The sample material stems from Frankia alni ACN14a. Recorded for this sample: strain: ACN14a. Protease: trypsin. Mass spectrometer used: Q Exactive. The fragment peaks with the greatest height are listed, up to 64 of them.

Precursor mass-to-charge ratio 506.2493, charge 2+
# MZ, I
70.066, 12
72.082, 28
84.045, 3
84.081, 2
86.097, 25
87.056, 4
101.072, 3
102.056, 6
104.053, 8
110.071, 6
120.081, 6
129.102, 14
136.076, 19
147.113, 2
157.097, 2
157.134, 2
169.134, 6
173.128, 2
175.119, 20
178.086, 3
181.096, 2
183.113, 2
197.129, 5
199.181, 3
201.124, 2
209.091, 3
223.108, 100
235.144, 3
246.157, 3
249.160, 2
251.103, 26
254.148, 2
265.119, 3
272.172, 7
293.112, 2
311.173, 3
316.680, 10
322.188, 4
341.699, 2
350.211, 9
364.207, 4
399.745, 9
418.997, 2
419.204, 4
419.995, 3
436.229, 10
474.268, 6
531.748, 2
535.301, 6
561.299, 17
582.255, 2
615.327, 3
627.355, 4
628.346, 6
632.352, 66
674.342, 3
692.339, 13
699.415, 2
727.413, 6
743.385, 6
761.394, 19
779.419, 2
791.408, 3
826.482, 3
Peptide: SYEPVNFR
Posterior probability: 99%
Modifications: none; Formula: C46H66N12O14; Calculated monoisotopic mass: 1010.4821 Da; Matched intensity: 65%; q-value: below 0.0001; Source protein: Dehydrogenase (FRAAL1509, Q0RQK9); Precursor neutral mass: 1010.484 Da
Annotation:
| m/z | ion |
|---|---|
| 70.07 | immonium P |
| 72.08 | immonium V |
| 84.05 | immonium E-H2O |
| 87.06 | immonium N |
| 102.06 | immonium E |
| 120.08 | immonium F |
| 136.08 | immonium Y |
| 169.13 | int(PV-CO) |
| 175.12 | y1 |
| 197.13 | int(PV) |
| 223.11 | a2 |
| 251.10 | b2 |
| 265.12 | int(YE-CO) |
| 293.11 | int(YE) |
| 311.17 | int(PVN) |
| 316.68 | y5 2+ |
| 322.19 | y2 |
| 419.20 | y3-NH3 |
| 436.23 | y3 |
| 535.30 | y4 |
| 615.33 | y5-NH3 |
| 632.35 | y5 |
| 743.39 | y6-H2O |
| 761.39 | y6 |